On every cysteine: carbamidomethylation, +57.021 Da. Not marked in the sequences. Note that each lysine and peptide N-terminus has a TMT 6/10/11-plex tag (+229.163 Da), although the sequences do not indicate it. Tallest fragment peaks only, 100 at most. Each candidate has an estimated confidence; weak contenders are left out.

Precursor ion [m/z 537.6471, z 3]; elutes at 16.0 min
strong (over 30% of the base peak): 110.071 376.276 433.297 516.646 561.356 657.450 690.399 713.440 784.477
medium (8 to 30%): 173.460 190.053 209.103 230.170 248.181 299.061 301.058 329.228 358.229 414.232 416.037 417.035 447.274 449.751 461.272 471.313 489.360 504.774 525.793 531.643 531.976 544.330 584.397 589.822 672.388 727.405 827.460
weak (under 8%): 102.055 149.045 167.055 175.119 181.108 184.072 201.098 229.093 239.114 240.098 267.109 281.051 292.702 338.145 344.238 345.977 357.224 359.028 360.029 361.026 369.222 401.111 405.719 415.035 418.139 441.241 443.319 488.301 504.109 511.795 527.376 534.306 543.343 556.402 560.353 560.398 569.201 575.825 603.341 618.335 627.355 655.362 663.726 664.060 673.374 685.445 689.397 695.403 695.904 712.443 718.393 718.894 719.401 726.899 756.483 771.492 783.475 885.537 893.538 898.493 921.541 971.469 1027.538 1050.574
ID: QLIEAHEQGK
Est. probability: 99%
Formula: C65[13C]8H121N17[15N]2O21
Monoisotopic mass: 1609.9194 Da
Matched intensity: 65%
Protein's organism: Homo sapiens
Measured neutral mass: 1609.919 Da
Peaks accounted for:
ion	m/z
b5+	784.477
y4+	690.399
imm H	110.071
b4+	713.440
y3+	561.356
y2+	433.297
y1+	376.276
b7++	525.793
b6++	461.272
y5++	414.232
b3+	584.397
intact tag	230.170
p-NH3+++	531.976
b2+	471.313
y3-NH3+	544.330
y6++	449.751
b1+	358.229
p-H2O+++	531.643
b8++	589.822
y4-H2O+	672.388
y5+	827.460
internal AH	209.103
a5+	756.483
internal HE	267.109
y4-NH3+	673.374
b6+	921.541
a4+	685.445
internal EAH	338.145
internal AH-CO	181.108
imm E	102.055
y9++	627.355
y3-H2O+	543.343
y6+	898.493
y7+	1027.538
y6-NH3++	441.241
a6+	893.538
b7+	1050.574
a3+	556.402
internal HE-CO	239.114
b9++	618.335
a2+	443.319
y5-NH3++	405.719

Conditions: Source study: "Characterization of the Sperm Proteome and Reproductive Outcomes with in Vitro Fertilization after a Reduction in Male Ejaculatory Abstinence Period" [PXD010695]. Taxonomy: Homo sapiens. Sample details: material: sperm from semen; clinical group: normal. Digestion was done with trypsin. Fragmentation was carried out by HCD, with Orbitrap Fusion as the instrument.